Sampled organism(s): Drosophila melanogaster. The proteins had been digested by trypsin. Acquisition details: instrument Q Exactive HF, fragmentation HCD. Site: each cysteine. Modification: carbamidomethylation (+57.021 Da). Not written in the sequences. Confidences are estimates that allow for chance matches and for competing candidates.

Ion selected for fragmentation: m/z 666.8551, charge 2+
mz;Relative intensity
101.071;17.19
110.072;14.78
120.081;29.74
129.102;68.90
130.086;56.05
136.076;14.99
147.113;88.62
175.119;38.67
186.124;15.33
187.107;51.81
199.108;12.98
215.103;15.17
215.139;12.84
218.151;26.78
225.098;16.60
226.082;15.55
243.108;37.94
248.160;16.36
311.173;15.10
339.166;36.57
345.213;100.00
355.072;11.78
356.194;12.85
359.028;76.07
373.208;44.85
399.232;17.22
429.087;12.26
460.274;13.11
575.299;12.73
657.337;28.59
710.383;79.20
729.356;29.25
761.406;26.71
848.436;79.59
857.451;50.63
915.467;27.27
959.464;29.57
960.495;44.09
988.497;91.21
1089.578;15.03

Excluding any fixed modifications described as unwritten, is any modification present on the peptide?
No, none to report.

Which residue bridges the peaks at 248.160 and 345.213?
Difference 97.053, in line with proline (P) (residue mass 97.053).

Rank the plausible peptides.
IERPVDFMPTK (0.99)

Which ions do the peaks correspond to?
[(147.113, "y1"), (248.160, "y2"), (345.213, "y3"), (399.232, "b3"), (710.383, "b6"), (857.451, "b7"), (988.497, "b8"), (129.102, "y1-H2O"), (130.086, "y1-NH3"), (215.139, "a2"), (960.495, "a8"), (120.081, "Imm-F")]

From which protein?
Acetyl-CoA carboxylase, isoform A (Acc, A1Z784), residues 2050 to 2060.

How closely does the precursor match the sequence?
The computed m/z is 666.8527; the error is therefore +3.7 ppm.

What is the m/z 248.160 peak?
The peak at m/z 248.160 belongs to y2, i.e. the last 2 residues (TK), charge 1+.

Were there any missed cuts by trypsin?
It has none.